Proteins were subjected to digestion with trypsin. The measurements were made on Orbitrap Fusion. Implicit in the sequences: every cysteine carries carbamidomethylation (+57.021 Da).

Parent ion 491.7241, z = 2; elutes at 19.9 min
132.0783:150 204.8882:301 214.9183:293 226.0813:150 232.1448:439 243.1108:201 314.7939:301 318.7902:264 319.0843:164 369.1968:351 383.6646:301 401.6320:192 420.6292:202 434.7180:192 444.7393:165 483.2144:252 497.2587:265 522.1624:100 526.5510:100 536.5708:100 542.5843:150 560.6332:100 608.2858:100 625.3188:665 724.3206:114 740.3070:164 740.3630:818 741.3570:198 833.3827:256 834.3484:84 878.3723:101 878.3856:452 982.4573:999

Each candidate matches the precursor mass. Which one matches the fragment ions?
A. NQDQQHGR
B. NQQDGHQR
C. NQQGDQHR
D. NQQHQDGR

Answer: A (NQDQQHGR). Matches among the b and y ions: 5 for A, 2 for B, 1 for C and 2 for D.

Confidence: very high
Identified fragments:
* 226.0813 = b2-NH3
* 232.1448 = y2
* 243.1108 = b2
* 369.1968 = y3
* 483.2144 = precursor-NH3 2+
* 497.2587 = y4
* 608.2858 = y5-NH3
* 625.3188 = y5